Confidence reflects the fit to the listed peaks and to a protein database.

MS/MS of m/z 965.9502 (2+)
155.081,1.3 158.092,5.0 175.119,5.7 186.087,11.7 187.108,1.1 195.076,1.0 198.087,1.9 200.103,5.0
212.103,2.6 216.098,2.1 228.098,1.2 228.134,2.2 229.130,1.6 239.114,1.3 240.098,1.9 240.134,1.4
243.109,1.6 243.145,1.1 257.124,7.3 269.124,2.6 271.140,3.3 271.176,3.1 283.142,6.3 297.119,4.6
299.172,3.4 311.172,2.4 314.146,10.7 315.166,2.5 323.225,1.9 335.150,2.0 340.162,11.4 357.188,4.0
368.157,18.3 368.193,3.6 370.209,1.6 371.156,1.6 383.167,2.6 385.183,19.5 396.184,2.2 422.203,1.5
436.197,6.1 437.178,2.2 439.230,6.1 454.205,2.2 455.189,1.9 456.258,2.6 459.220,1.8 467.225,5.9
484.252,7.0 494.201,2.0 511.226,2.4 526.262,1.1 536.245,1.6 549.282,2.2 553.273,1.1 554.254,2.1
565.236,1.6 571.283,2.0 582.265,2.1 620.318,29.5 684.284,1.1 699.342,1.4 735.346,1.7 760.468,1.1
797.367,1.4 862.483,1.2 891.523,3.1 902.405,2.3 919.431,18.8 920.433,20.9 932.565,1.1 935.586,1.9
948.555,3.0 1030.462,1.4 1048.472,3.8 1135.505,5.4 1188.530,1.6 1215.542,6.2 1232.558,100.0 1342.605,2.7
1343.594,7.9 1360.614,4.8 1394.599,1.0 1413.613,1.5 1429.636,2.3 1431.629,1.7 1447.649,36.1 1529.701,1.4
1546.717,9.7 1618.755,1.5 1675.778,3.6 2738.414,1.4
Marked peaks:
mz,ion
175.119,y1
335.150,y2
436.197,y3
549.282,y4
620.318,y5
735.346,y6
919.431,y8
1048.472,y9
1135.505,y10
1232.558,y11
1360.614,y12
1447.649,y13
1546.717,y14
186.087,b2
257.124,b3
314.146,b4
385.183,b5
484.252,b6
571.283,b7
699.342,b8
902.405,y8-NH3
1030.462,y9-H2O
1215.542,y11-NH3
1342.605,y12-H2O
1343.594,y12-NH3
1429.636,y13-H2O
1529.701,y14-NH3
239.114,b3-H2O
240.098,b3-NH3
297.119,b4-NH3
368.157,b5-NH3
467.225,b6-NH3
553.273,b7-H2O
554.254,b7-NH3
158.092,a2
229.130,a3
357.188,a5
456.258,a6
187.108,internal VS
198.087,internal SQ-H2O
200.103,internal AAG
216.098,internal SQ
228.134,internal GAV
271.140,internal AAGA
299.172,internal AGAV
315.166,internal VSQ
371.156,internal PSDA
920.433,y8 M+1
Suggested sequence: NAAGAVSQPSEPSDAITC[Carbamidomethyl]R (prob. 99%)
Mods: carbamidomethylation on C18
Chemical formula: C77H127N25O31S
Monoisotopic mass: 1929.8851 Da
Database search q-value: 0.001
Protein match: Titin (TTN, A0A9F5I8Y1)
Species: Python bivittatus
Residues the ladder does not order: N1-A2, P12-S13

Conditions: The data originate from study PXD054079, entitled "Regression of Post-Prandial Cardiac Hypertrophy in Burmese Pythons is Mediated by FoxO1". The sample was sourced from Python bivittatus. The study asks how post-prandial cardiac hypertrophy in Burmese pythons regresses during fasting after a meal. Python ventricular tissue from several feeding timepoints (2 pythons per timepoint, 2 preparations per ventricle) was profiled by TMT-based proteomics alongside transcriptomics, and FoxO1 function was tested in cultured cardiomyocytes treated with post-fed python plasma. Recorded for this sample: material: heart ventricle tissue; mixed: pooled feeding timepoints (TMT multiplex). The proteins were cleaved with trypsin. Instrument used: Q Exactive HF-X. Charge deconvolution was applied to those fragments whose charge was readable.